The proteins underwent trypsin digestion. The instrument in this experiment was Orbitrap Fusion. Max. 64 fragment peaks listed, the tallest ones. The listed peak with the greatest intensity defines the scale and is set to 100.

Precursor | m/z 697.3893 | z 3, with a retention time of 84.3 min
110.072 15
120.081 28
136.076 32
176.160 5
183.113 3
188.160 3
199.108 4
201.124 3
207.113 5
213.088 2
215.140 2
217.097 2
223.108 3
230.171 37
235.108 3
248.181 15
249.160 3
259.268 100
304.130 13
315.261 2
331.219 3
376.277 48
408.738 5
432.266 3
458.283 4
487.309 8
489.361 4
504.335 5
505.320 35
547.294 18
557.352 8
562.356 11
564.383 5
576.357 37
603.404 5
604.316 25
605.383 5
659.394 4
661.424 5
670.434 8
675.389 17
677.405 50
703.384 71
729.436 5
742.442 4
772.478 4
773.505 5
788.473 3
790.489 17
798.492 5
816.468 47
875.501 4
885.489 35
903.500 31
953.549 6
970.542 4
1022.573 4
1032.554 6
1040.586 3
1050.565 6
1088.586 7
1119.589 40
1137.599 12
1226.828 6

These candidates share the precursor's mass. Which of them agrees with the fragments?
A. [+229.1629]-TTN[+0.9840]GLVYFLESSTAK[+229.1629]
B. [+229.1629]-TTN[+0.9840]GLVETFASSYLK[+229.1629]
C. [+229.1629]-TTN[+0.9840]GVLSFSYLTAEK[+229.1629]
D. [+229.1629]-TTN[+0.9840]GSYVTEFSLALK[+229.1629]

Choice C ([+229.1629]-TTN[+0.9840]GVLSFSYLTAEK[+229.1629]). The b and y ions that match come to 6 for A, 7 for B, 16 for C and 6 for D.

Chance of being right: 99%
Assignments: 120.081 imm F; 136.076 imm Y; 183.113 int LS-H2O; 201.124 int LS; 207.113 int SF-CO; 215.140 int LT; 217.097 int SF-H2O; 230.171 tag ion; 235.108 int SF; 331.219 b1; 376.277 y1; 432.266 b2; 487.309 y2-H2O; 505.320 y2; 547.294 b3; 576.357 y3; 604.316 b4; 659.394 y4-H2O; 675.389 a5; 677.405 y4; 703.384 b5; 772.478 y5-H2O; 788.473 a6; 790.489 y5; 816.468 b6; 875.501 a7; 885.489 b7-H2O; 903.500 b7; 953.549 y6; 1022.573 y7-H2O; 1032.554 b8-H2O; 1040.586 y7; 1050.565 b8; 1119.589 b9-H2O; 1137.599 b9